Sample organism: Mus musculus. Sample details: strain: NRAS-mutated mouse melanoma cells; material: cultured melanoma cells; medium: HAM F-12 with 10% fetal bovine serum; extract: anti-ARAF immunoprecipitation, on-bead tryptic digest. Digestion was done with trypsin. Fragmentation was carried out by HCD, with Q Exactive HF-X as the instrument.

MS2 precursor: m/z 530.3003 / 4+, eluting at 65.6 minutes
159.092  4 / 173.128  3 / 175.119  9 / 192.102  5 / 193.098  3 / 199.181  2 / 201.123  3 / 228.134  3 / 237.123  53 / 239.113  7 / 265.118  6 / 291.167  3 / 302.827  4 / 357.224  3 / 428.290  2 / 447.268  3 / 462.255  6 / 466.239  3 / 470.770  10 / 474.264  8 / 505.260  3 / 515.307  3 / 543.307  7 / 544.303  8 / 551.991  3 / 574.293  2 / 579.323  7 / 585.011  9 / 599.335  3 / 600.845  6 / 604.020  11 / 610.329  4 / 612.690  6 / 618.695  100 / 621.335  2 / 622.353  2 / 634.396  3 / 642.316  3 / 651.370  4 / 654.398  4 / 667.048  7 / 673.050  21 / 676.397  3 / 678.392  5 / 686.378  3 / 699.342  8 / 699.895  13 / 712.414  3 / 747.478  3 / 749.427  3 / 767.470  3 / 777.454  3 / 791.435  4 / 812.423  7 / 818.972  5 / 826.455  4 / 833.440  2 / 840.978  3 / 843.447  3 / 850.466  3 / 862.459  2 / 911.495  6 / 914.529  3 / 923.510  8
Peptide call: TYTVRVPTIFPLRGVNER (confidence 99%)
Modified residues: none
Monoisotopic mass: 2117.1746 Da
Explained intensity: 62%
Bonds covered: 12 of 17
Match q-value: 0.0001
From protein: THAP domain-containing protein 11 (Thap11, Q9JJD0)
Organism: Mus musculus
Peak labels: y1 (175.119), y5 (574.293), y8^2 (470.770), y9^2 (544.303), y10^2 (600.845), y11^2 (651.370), y12^2 (699.895), y13^2 (749.427), y14^3 (551.991), y15^3 (585.011), y16^3 (618.695), y17^3 (673.050), b2 (265.118), b5 (621.335), y7-NH3 (826.455), y8-NH3 (923.510), y8-NH3^2 (462.255), y14-NH3^2 (818.972), a2 (237.123), internal TV-CO (173.128), internal TV (201.123), internal TVR (357.224)